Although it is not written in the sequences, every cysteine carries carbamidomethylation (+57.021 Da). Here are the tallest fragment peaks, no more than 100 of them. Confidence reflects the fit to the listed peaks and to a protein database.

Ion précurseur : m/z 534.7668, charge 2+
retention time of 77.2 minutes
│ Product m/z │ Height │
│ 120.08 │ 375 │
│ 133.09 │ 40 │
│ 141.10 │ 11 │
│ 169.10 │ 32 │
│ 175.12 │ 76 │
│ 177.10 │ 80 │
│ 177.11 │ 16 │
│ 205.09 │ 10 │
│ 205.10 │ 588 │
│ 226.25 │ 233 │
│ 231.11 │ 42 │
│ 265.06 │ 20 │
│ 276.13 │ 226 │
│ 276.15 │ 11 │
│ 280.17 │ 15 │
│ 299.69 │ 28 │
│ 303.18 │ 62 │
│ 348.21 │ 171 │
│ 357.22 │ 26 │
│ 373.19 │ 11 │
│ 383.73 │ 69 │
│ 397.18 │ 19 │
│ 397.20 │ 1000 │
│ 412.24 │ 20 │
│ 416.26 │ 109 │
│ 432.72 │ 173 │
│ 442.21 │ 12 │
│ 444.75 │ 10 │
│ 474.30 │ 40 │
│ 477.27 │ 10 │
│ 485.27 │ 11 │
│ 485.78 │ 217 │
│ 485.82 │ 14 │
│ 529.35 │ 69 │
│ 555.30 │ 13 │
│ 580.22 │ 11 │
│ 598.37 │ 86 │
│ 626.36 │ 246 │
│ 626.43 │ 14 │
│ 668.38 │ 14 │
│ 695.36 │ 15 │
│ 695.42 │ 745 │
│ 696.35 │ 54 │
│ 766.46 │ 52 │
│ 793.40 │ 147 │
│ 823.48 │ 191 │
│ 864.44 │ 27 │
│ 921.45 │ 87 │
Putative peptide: FGAPS[+79.9663]LLQR
Reliability: secure, 99%
Monoisotopic mass: 1067.5165 Da
Error: +2.4 ppm
Share of listed intensity explained: 86%
Precursor neutral mass: 1067.519 Da
Identified fragments: y6(2+) at 397.20, y6-H3PO4 at 695.42, b2 at 205.10, immonium F at 120.08, b3 at 276.13, parent-H3PO4(2+) at 485.78, y8-H3PO4 at 823.48, y7(2+) at 432.72, y6-H3PO4(2+) at 348.21, y6 at 793.40, y3 at 416.26, y8 at 921.45, y5-H3PO4 at 598.37, a2 at 177.10, y1 at 175.12, y7-H3PO4(2+) at 383.73, y4 at 529.35, y2 at 303.18, y5 at 696.35, y7-H3PO4 at 766.46, int(AP) at 169.10, y5-H3PO4(2+) at 299.69, y7 at 864.44, int(PS[+79.9663]) at 265.06, y8-H3PO4(2+) at 412.24, b7-H3PO4 at 668.38, b6-H3PO4 at 555.30, b5-H3PO4 at 442.21, int(AP-CO) at 141.10, b4 at 373.19

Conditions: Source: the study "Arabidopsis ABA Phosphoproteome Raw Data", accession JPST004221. Sample: Arabidopsis thaliana. Conditions of this sample: strain: Col-0; genotype: wild type; material: root; treatment: abscisic acid (ABA); dose: 50 µM; time: 0 min; extract: phosphopeptide enrichment (HAMMOC). The proteins were cleaved with trypsin. The fragmentation method was HCD, and the measurements were made on Q Exactive.